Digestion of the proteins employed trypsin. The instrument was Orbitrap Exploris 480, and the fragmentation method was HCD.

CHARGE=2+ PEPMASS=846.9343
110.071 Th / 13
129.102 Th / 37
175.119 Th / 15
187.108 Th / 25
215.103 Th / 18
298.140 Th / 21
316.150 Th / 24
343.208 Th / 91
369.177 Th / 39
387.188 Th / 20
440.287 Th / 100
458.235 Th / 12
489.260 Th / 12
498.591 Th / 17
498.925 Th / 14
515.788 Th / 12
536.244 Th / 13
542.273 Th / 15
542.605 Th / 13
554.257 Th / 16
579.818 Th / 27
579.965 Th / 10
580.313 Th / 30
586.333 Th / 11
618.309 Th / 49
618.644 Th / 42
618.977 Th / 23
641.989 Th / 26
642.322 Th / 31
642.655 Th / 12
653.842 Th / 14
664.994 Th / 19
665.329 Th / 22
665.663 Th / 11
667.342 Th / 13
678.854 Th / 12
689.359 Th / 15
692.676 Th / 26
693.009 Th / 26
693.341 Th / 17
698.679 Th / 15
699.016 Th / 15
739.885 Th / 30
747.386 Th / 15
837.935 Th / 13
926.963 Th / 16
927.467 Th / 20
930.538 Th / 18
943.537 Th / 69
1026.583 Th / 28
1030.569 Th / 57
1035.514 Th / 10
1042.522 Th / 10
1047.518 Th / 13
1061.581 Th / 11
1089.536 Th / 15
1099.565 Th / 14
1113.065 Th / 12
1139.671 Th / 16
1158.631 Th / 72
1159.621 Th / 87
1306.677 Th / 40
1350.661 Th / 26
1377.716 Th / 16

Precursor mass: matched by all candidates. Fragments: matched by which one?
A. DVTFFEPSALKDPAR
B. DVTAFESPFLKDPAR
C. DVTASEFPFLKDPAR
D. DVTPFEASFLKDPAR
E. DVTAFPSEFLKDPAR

(B)
The matched b and y ions number 11 for A, 18 for B, 15 for C, 11 for D and 16 for E.

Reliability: 99%
Fragment assignments: {"343.208": "y3", "1159.621": "y10", "943.537": "y8", "1030.569": "y9", "1306.677": "y11", "369.177": "b4-H2O", "580.313": "y10++", "739.885": "y13++", "1350.661": "b12", "187.108": "a2", "316.150": "b3", "298.140": "b3-H2O", "387.188": "b4", "215.103": "b2", "1377.716": "y12", "689.359": "y12++", "175.119": "y1", "1089.536": "b10-H2O", "653.842": "y11++", "837.935": "prec-H2O++", "458.235": "y4", "515.788": "y9++", "586.333": "y5"}